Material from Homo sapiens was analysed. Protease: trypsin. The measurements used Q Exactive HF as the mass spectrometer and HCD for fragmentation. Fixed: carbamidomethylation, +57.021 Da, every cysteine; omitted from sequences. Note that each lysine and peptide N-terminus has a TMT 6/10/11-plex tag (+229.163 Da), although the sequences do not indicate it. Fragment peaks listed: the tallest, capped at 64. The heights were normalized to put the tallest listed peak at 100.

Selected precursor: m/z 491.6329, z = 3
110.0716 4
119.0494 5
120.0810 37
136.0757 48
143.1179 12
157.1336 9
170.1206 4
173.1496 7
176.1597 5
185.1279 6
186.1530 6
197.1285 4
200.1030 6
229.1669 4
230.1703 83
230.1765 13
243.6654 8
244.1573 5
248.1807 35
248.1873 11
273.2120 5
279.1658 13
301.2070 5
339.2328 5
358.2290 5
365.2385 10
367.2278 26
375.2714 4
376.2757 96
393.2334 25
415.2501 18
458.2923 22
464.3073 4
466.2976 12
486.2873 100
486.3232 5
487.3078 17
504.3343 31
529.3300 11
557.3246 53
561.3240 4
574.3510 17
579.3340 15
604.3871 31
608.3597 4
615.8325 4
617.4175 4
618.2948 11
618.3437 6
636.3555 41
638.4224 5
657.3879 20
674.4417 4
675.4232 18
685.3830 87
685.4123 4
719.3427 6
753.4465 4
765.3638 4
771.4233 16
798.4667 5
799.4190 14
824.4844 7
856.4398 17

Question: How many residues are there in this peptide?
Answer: A total of 11 residues.

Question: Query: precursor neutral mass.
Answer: 1471.877 Da; that is (m/z − 1.00728) times 3.

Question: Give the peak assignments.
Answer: 376.2757 is y1, 604.3871 is y3, 675.4232 is y4, 301.2070 is b1, 358.2290 is b2, 415.2501 is b3, 486.2873 is b4, 557.3246 is b5, 685.3830 is b6, 798.4667 is b7, 273.2120 is a1, 458.2923 is a4, 529.3300 is a5, 657.3879 is a6, 200.1030 is GAA internal, 230.1703 is cleaved tag

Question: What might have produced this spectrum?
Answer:
- AGGAAQLALDK | 0.99

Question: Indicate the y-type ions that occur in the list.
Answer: y1, y3 and y4.